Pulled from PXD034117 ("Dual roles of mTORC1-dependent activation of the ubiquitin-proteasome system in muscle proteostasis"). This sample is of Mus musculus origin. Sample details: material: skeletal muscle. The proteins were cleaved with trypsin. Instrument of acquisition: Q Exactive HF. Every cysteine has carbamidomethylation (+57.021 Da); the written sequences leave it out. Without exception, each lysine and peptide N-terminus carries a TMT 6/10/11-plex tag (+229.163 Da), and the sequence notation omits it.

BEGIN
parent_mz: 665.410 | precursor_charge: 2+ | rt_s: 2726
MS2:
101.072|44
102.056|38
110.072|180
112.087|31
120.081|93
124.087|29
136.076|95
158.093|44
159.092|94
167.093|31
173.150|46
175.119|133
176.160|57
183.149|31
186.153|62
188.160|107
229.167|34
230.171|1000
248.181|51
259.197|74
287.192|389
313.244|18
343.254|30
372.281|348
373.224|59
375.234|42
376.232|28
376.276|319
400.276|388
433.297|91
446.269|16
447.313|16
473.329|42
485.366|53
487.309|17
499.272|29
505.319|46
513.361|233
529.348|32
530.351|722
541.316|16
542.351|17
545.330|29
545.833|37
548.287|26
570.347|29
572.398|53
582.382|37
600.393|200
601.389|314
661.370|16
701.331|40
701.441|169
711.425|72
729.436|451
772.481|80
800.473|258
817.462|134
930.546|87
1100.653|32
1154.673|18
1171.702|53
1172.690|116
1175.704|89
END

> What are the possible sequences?
* GILSEAPGK | 90%

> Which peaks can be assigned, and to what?
102.056 = immonium E; 230.171 = whole tag; 259.197 = a1; 287.192 = b1; 372.281 = a2; 376.276 = y1; 400.276 = b2; 433.297 = y2; 485.366 = a3; 513.361 = b3; 530.351 = y3; 572.398 = a4; 582.382 = b4-H2O; 600.393 = b4; 601.389 = y4; 701.441 = a5; 711.425 = b5-H2O; 729.436 = b5; 772.481 = a6; 800.473 = b6; 817.462 = y6; 930.546 = y7

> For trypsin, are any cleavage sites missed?
Missed cleavages: none.

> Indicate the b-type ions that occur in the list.
b1, b2, b3, b4, b5 and b6.